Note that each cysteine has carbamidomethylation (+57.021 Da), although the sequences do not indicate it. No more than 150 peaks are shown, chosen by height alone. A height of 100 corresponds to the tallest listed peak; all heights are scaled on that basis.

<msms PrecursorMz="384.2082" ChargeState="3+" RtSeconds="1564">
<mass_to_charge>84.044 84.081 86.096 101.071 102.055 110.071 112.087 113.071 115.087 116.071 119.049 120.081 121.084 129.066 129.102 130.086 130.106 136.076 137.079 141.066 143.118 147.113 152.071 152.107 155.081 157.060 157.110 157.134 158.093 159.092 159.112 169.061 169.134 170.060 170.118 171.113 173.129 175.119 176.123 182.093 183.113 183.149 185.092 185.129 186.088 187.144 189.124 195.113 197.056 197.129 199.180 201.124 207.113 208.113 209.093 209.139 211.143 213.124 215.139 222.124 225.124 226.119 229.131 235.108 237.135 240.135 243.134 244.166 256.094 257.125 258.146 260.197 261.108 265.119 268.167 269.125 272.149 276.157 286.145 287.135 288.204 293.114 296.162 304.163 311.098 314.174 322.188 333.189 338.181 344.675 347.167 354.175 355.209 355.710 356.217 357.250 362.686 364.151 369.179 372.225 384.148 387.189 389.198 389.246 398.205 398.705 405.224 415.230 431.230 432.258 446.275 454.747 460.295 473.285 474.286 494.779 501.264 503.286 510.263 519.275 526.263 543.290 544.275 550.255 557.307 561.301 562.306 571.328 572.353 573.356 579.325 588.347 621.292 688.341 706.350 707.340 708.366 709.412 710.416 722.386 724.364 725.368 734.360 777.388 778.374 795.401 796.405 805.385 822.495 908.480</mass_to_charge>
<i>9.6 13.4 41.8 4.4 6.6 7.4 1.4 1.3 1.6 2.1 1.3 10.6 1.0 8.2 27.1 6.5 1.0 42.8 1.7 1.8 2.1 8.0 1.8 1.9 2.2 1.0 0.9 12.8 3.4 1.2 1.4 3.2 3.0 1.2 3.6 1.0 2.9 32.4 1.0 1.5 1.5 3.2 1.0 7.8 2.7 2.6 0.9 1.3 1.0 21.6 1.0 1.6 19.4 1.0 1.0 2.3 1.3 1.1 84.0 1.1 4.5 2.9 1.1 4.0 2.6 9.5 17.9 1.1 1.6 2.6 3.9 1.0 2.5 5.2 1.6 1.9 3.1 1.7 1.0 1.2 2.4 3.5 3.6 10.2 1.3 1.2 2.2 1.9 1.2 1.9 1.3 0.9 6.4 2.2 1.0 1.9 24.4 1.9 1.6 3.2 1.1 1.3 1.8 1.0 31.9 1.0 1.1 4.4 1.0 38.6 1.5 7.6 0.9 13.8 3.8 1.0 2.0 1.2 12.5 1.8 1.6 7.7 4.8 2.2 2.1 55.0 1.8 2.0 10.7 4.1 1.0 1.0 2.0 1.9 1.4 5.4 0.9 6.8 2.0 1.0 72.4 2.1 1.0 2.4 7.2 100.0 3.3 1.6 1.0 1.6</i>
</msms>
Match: LEIAYEKER, probability 0.99
Chemical formula: C51H83N13O17; Protein's organism: Pisum sativum; Precursor neutral mass: 1149.603 Da
Identified fragments: 175.119 [y1], 304.163 [y2], 432.258 [y3], 561.301 [y4], 724.364 [y5], 362.686 [y5^2], 795.401 [y6], 398.205 [y6^2], 908.480 [y7], 454.747 [y7^2], 243.134 [b2], 356.217 [b3], 157.110 [y1-H2O], 158.093 [y1-NH3], 287.135 [y2-NH3], 415.230 [y3-NH3], 543.290 [y4-H2O], 544.275 [y4-NH3], 272.149 [y4-H2O^2], 706.350 [y5-H2O], 707.340 [y5-NH3], 354.175 [y5-NH3^2], 777.388 [y6-H2O], 778.374 [y6-NH3], 389.198 [y6-H2O^2], 510.263 [y8-H2O^2], 225.124 [b2-H2O], 215.139 [a2], 157.134 [IA-CO internal], 185.129 [IA internal], 207.113 [AY-CO internal], 235.108 [AY internal], 240.135 [EK-H2O internal], 258.146 [EK internal], 265.119 [YE-CO internal], 293.114 [YE internal], 296.162 [EIA-H2O internal], 314.174 [EIA internal], 364.151 [AYE internal], 369.179 [EKE-H2O internal], 387.189 [EKE internal], 550.255 [YEKE internal], 84.044 [Imm-E-H2O], 84.081 [Imm-K-NH3], 86.096 [Imm-L/I], 102.055 [Imm-E], 112.087 [Imm-R-NH3], 136.076 [Imm-Y], 137.079 [Imm-Y iso1], 176.123 [y1 iso1], 398.705 [y6^2 iso1], 562.306 [y4 iso1], 725.368 [y5 iso1], 796.405 [y6 iso1]

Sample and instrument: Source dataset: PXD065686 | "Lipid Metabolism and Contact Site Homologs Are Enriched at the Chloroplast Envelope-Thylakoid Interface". The sample was obtained from Lathyrus oleraceus. Experimental condition: material: chloroplast membrane fraction; extract: sucrose gradient membrane fraction, in-gel tryptic digest. Digestion: trypsin. The experiment used Orbitrap Eclipse as its mass spectrometer.